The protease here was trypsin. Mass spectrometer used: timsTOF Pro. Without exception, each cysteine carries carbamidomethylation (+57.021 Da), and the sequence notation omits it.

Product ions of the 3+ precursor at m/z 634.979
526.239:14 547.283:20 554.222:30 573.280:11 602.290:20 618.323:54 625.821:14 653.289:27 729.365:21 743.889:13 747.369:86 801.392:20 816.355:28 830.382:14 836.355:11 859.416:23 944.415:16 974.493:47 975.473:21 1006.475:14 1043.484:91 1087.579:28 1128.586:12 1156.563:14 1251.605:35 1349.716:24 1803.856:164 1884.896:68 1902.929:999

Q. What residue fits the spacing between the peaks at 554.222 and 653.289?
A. That is a gap of 99.067, so it matches valine (V) (residue mass 99.068).

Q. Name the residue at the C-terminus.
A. The residue is arginine (R).

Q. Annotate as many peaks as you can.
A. 547.28 y4+; 618.32 y5+; 747.37 y6+; 974.49 y9+; 1087.58 y10+; 625.82 y11++; 1349.72 y12+; 743.89 y13++; 1803.86 y16+; 554.22 b5+; 653.29 b6+; 816.36 b7+; 1043.48 b10+; 1156.56 b11+; 1902.93 prec+

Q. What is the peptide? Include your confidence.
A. VSDDHVYLGGLEAEKDR
Match confidence: 99%
Could also be: none in contention

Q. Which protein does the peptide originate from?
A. Glutamine--fructose-6-phosphate aminotransferase [isomerizing] (L917_13593, W2KPJ5), residues 358 to 374 (not unique: other genes encoding it, 2).

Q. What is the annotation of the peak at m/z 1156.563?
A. That peak, m/z 1156.563, is b11+: the first 11 residues (VSDDHVYLGGL), charge 1+.

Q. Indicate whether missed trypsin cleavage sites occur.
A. 1, after K15.

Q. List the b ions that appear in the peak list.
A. b5, b6, b7, b10 and b11.